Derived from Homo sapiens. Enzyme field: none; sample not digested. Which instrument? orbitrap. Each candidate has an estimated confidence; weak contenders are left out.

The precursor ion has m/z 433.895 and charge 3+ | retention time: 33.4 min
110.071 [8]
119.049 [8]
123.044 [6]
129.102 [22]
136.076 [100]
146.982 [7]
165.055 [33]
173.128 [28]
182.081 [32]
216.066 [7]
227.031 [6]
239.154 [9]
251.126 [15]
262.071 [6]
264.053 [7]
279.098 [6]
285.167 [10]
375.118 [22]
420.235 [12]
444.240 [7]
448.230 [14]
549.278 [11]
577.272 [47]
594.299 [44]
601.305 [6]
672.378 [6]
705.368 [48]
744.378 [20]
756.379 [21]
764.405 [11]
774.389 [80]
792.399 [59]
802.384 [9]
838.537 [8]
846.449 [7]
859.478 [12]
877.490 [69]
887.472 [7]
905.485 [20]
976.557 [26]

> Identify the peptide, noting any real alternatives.
1. RQYEKSIVNY - 99%

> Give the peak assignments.
immonium Y at 136.076 | y1 at 182.081 | y2-NH3 at 279.098 | b2 at 285.167 | a3 at 420.235 | b7-H2O++ at 444.240 | b3 at 448.230 | a4 at 549.278 | b4 at 577.272 | b5 at 705.368 | a6 at 764.405 | b6-H2O at 774.389 | b6 at 792.399 | a7 at 877.490 | b7-H2O at 887.472 | b7 at 905.485

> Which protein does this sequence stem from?
Alpha-actinin-1 (ACTN1, P12814), residues 672 to 681.

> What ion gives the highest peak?
That's immonium Y at m/z 136.076, in other words the immonium ion of tyrosine.

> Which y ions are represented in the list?
y1.